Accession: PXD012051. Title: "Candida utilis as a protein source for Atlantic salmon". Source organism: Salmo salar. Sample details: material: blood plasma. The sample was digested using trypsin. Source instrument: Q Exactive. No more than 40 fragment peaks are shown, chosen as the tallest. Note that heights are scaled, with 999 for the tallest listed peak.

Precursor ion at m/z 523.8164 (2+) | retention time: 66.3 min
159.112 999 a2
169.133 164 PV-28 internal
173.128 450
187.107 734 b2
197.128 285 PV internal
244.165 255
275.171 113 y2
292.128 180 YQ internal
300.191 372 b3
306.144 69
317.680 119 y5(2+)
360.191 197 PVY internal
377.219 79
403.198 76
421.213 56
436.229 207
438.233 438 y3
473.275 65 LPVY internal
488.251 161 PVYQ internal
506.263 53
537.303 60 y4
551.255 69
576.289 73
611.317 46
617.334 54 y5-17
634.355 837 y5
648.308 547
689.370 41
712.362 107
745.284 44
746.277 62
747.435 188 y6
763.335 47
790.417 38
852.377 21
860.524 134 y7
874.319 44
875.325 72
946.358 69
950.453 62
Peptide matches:
1) SVLLPVYQK, very strong
Calculated mass: 1045.6172 Da; Error: +1.0 ppm; Explained intensity: 66%; Protein match: Apolipoprotein B-100 (apoba, A0A1S3SQ44); Protein's organism: Salmo salar; Observed mass: 1045.618 Da